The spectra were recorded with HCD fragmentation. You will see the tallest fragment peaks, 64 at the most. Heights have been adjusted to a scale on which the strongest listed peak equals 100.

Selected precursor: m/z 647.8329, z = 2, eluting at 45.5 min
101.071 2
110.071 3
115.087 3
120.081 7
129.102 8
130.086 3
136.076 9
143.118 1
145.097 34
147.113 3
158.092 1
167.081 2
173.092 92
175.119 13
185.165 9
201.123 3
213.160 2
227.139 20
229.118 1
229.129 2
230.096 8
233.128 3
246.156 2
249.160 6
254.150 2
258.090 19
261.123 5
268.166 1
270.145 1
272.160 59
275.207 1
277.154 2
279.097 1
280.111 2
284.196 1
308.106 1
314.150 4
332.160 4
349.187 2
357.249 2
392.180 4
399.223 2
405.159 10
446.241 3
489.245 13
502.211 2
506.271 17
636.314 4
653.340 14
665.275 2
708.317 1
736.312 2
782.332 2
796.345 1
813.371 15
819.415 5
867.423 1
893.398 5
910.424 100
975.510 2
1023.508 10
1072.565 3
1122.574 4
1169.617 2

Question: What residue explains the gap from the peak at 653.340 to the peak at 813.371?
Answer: Difference 160.031, in line with cysteine (C) with carbamidomethylation (residue mass 160.031).

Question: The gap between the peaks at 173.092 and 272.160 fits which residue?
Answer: The distance between the peaks is 99.068, which fits the residue mass of valine (V), 99.068.

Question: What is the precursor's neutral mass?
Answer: In daltons, 1293.651, from (m/z − 1.00728) × 2.

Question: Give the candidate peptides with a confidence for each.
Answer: TAVIPC(cam)FPYAR, 99%

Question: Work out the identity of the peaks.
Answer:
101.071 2 n/a
110.071 3 n/a
115.087 3 n/a
120.081 7 imm. F
129.102 8 n/a
130.086 3 n/a
136.076 9 imm. Y
143.118 1 n/a
145.097 34 a2
147.113 3 n/a
158.092 1 y1-NH3
167.081 2 n/a
173.092 92 b2
175.119 13 y1
185.165 9 internal VI-CO
201.123 3 n/a
213.160 2 internal VI
227.139 20 n/a
229.118 1 n/a
229.129 2 y2-NH3
230.096 8 internal PC(cam)-CO
233.128 3 internal PY-CO
246.156 2 y2
249.160 6 n/a
254.150 2 b3-H2O
258.090 19 internal PC(cam)
261.123 5 internal PY
268.166 1 n/a
270.145 1 n/a
272.160 59 b3
275.207 1 n/a
277.154 2 n/a
279.097 1 n/a
280.111 2 internal C(cam)F-CO
284.196 1 internal AVI
308.106 1 internal C(cam)F
314.150 4 n/a
332.160 4 internal PYA
349.187 2 n/a
357.249 2 n/a
392.180 4 n/a
399.223 2 n/a
405.159 10 internal PC(cam)F
446.241 3 n/a
489.245 13 y4-NH3
502.211 2 internal PC(cam)FP
506.271 17 y4
636.314 4 y5-NH3
653.340 14 y5
665.275 2 internal PC(cam)FPY
708.317 1 n/a
736.312 2 internal PC(cam)FPYA
782.332 2 n/a
796.345 1 y6-NH3
813.371 15 y6
819.415 5 n/a
867.423 1 n/a
893.398 5 y7-NH3
910.424 100 y7
975.510 2 n/a
1023.508 10 y8
1072.565 3 n/a
1122.574 4 y9
1169.617 2 n/a

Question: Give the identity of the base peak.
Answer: m/z 910.424 represents y7, namely the last 7 residues (PCFPYAR), charge 1+.

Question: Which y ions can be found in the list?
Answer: y1, y2, y4, y5, y6, y7, y8 and y9.

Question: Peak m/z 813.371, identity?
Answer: That's y6 at m/z 813.371, in other words the last 6 residues (CFPYAR), charge 1+.